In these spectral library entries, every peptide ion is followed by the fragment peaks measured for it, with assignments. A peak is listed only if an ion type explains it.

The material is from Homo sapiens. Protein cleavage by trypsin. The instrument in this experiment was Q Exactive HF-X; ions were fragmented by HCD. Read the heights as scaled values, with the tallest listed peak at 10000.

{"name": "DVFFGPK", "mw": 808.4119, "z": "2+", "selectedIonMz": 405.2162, "mz": [120.08, 127.09, 129.10, 130.09, 147.11, 155.08, 187.11, 215.10, 226.16, 244.17, 267.15, 283.18, 295.15, 301.19, 352.17, 448.26, 595.33], "intensity": [1322, 749, 280, 126, 312, 313, 10000, 1151, 342, 1423, 297, 256, 135, 2964, 127, 1604, 5381], "label": ["imm F", "internal-GP-CO", "y1-H2O+", "y1-NH3+", "y1+", "internal-GP", "a2+", "b2+", "y2-H2O+", "y2+", "internal-FF-CO", "y3-H2O+", "internal-FF", "y3+", "internal-FFG", "y4+", "y5+"]}
Confidence in the match: 99%